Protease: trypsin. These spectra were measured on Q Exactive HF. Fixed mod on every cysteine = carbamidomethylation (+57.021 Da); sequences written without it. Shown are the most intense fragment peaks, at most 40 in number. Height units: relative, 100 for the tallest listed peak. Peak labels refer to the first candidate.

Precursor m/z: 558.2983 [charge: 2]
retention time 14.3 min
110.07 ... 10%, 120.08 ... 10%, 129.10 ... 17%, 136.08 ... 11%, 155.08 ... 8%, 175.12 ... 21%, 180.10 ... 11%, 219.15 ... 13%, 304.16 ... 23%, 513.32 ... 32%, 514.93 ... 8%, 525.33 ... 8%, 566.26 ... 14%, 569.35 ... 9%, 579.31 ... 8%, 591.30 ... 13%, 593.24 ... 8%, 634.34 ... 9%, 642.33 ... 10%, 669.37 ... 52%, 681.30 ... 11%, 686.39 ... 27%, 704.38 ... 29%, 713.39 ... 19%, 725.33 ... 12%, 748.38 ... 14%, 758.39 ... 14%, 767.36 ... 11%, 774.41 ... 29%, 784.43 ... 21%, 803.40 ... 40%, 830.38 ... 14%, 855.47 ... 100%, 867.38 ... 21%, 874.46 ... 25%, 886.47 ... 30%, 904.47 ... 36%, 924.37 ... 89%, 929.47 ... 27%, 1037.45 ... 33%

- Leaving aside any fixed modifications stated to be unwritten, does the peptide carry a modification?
  Yes, it is modified: oxidation on M2.

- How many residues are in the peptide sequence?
  Residue count: 10.

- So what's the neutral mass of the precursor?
  Neutral mass: 1114.582 Da; formula: (m/z − 1.00728) × 2.

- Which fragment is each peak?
  * 175.12 = y1
* 513.32 = y4
* 713.39 = y6
* 784.43 = y7
* 855.47 = y8

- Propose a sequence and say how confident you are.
  #1 LM[Oxidation]AAAEPQLR - high

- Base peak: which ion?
  The peak at m/z 855.47 comes from y8, that is, the last 8 residues (AAAEPQLR), charge 1+.

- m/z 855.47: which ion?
  The peak at m/z 855.47 is the ion y8, which here means the last 8 residues (AAAEPQLR), charge 1+.

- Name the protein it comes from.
  Uncharacterized protein (CHLRE_09g403145v5, A0A2K3DF73), residues 267 to 276.